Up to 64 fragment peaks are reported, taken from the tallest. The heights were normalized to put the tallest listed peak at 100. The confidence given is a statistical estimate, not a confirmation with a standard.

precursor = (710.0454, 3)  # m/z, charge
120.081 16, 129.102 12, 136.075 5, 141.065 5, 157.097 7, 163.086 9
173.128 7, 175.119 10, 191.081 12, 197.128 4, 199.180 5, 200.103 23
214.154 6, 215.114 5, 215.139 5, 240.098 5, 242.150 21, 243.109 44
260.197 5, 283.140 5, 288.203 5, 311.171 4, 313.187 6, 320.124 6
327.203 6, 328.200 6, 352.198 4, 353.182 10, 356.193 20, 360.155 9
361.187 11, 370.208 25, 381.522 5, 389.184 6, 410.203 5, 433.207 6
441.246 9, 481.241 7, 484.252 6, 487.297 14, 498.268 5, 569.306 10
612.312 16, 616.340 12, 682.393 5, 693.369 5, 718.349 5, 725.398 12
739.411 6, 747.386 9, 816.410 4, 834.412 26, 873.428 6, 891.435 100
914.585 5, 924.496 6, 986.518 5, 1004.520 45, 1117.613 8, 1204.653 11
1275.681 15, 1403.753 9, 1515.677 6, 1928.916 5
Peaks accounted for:
  175.119 y1
  200.103 int. QA
  214.154 int. QL-CO
  215.114 a2
  242.150 int. QL
  243.109 b2
  288.203 y2
  313.187 int. IQA
  328.200 a3
  356.193 b3
  370.208 int. QLQ
  389.184 int. LGSM
  441.246 int. QIQA
  484.252 b4
  487.297 y4
  498.268 int. QLQQ
  612.312 b5
  616.340 y5
  693.369 y13-H2O^2
  725.398 b6
  747.386 y6
  816.410 y7-H2O
  834.412 y7
  873.428 y8-H2O
  891.435 y8
  924.496 b8
  986.518 y9-H2O
  1004.520 y9
  1117.613 y10
  1204.653 y11
  1275.681 y12
  1403.753 y13
Best hit: [Carbamyl]-AQLQQIQASLLGSMEQALR, probability 0.99
Chemical formula: C89H154N28O30S | Bond coverage: 16 of 18 | From protein: Hexokinase-3 (HK3, P52790) | Residues: 45-63 | Taxon: Homo sapiens

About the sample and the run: The biological source of the sample is Homo sapiens. Recorded for this sample: clinical group: histologically normal; time: adult; material: monocytes; extract: basic reversed-phase peptide fractionation; method: basic reversed-phase fractionation, LTQ Orbitrap Elite; fraction: 05. Peptides were generated by digestion with trypsin. Spectra were acquired by HCD fragmentation.